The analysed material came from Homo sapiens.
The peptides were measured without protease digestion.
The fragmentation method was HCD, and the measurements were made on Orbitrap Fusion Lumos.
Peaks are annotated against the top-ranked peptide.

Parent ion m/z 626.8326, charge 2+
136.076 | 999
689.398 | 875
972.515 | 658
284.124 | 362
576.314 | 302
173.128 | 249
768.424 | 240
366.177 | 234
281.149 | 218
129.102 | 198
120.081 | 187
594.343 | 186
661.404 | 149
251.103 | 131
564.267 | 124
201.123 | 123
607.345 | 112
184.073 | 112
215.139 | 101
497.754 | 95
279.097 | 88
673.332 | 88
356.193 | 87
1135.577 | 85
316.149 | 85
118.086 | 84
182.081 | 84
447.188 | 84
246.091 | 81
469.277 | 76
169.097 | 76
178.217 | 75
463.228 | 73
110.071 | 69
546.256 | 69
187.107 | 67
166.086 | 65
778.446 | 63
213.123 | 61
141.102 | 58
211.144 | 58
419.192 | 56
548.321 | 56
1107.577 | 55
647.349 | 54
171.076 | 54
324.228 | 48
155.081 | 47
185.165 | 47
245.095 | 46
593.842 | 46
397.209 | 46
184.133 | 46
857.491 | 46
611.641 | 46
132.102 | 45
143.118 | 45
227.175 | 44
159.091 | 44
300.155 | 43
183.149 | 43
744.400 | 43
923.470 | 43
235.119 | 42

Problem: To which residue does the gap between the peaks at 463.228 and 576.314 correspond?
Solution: Between the peaks lies a gap of 113.086, matching leucine or isoleucine (L/I), for which the residue mass is 113.084.

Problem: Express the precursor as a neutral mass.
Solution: Evaluating 2 × (m/z − 1.00728) gives 1251.651 Da.

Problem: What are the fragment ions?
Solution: 118.086: y1 +V | 281.149: y2 +Y | 564.267: y5 +PAD | 366.177: b3 +LDH | 463.228: b4 +P | 576.314: b5 +I | 689.398: b6 +I | 857.491: b8 +PA | 972.515: b9 +D | 1135.577: b10 +Y | 546.256: y5-18 | 201.123: a2 | 548.321: a5 | 661.404: a6 | 1107.577: a10 | 141.102: internal PA-28 | 169.097: internal PA | 183.149: internal PI-28 | 211.144: internal PI | 227.175: internal II | 235.119: internal HP | 251.103: internal DY-28 | 279.097: internal DY | 284.124: internal PAD | 324.228: internal PII | 397.209: internal IPAD | 447.188: internal PADY | 607.345: internal PIIPAD | 110.071: Imm-H | 136.076: Imm-Y

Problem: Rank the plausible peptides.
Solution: LDHPIIPADYV [99%]

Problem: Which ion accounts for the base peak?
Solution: The signal at m/z 136.076 corresponds to Imm-Y, namely the immonium ion of tyrosine.

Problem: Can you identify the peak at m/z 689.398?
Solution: m/z 689.398 is b6: the first 6 residues (LDHPII), charge 1+.

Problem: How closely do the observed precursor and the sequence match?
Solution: The calculated m/z is 626.8322, so the error is +0.6 ppm.

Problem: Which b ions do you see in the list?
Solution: b3, b4, b5, b6, b8, b9 and b10.